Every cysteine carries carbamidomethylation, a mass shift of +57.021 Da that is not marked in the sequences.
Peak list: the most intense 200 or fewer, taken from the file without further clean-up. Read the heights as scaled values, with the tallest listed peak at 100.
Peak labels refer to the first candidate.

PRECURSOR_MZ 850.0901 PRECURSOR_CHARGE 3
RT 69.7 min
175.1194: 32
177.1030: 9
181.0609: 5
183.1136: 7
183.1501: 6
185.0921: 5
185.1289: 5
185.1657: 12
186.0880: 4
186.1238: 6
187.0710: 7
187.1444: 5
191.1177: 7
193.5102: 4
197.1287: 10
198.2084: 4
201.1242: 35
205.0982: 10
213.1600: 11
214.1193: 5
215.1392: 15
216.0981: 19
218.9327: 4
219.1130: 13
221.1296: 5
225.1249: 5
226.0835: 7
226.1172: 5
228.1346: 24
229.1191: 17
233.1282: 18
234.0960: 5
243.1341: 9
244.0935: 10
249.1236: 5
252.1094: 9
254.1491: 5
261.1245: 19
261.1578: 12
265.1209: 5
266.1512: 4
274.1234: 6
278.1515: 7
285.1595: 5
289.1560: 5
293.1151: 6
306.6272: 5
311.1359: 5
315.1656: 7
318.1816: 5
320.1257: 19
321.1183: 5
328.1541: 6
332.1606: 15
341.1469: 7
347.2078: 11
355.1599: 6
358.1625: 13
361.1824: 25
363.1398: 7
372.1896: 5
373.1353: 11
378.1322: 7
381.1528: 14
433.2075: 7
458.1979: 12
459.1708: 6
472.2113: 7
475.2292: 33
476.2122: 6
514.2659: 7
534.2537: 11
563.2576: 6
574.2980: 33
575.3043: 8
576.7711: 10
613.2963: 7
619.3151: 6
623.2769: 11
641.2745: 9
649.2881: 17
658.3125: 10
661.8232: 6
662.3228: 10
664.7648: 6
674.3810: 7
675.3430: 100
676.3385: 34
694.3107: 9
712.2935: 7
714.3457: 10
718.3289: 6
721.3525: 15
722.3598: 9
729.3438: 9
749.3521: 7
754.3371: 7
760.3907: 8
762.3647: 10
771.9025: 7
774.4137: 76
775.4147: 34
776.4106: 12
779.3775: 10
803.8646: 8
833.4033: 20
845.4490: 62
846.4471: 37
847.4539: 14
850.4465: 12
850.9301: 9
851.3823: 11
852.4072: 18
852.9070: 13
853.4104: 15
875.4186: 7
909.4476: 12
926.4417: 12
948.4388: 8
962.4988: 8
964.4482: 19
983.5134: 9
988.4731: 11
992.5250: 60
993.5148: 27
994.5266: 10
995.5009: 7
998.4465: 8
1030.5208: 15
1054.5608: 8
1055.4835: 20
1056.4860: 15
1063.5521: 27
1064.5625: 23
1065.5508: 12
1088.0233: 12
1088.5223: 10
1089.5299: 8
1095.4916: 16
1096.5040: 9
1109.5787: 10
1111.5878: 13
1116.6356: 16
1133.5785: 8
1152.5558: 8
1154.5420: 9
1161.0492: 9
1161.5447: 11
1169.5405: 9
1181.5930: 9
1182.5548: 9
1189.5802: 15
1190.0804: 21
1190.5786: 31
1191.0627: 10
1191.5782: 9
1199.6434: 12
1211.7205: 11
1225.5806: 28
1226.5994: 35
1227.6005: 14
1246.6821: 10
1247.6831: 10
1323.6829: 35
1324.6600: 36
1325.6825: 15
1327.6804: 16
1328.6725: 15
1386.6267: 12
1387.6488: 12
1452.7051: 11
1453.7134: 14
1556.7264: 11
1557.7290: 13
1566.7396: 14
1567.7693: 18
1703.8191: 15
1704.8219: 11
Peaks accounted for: 175.1194 y1 | 177.1030 int(GF-CO) | 183.1136 int(VT-H2O) | 186.1238 int(VN-CO) | 187.0710 int(GE) | 191.1177 int(AF-CO) | 201.1242 int(VT) | 205.0982 int(GF) | 214.1193 int(VN) | 215.1392 int(LE-CO) | 216.0981 int(NE-CO) | 219.1130 int(AF) | 225.1249 int(LE-H2O) | 226.0835 int(NE-H2O) | 228.1346 b3 | 229.1191 int(DL) | 233.1282 int(PY-CO) | 243.1341 int(LE) | 244.0935 int(NE) | 252.1094 int(HN) | 261.1245 int(PY) | 315.1656 int(TVN) | 318.1816 int(FAV) | 320.1257 int(GFD) | 332.1606 int(PYA) | 341.1469 int(NEP) | 358.1625 int(DLE) | 361.1824 y3 | 363.1398 int(HNE-H2O) | 372.1896 int(TVNG) | 381.1528 int(HNE) | 433.2075 int(GFDL) | 458.1979 y4-NH3 | 472.2113 b5-H2O | 475.2292 y4 | 574.2980 y5 | 575.3043 y5 iso1 | 613.2963 b11++ | 658.3125 y6-NH3 | 661.8232 b12++ | 662.3228 b12++ iso1 | 675.3430 y6 | 714.3457 b7-H2O | 774.4137 y7 | 775.4147 y7 iso1 | 845.4490 b8 | 846.4471 b8 iso1 | 847.4539 b8 iso2 | 852.4072 b15++ | 852.9070 b15++ iso1 | 853.4104 b15++ iso2 | 992.5250 y9 | 1063.5521 y10 | 1064.5625 y10 iso1 | 1152.5558 y20-NH3++ | 1161.0492 y20++ | 1161.5447 y20++ iso1 | 1189.5802 y21++ | 1190.0804 y21++ iso1 | 1190.5786 y21++ iso2 | 1225.5806 b11 | 1226.5994 y11 | 1227.6005 y11 iso1 | 1323.6829 y12 | 1452.7051 y13 | 1453.7134 y13 iso1 | 1556.7264 b14 | 1557.7290 b14 iso1 | 1566.7396 y14 | 1703.8191 b15 | 1704.8219 b15 iso1
Likeliest peptide: AVGFDLEIHNEPYAFAVTVNGER (secure, 99%)
Theoretical neutral mass: 2547.2394 Da
Error: +3.6 ppm
Matched intensity: 56%
Bond coverage: 16 of 22
Order taken from the database: A1-V2, F4-I8, G21-E22

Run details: The protease used was trypsin. Fragmentation | HCD.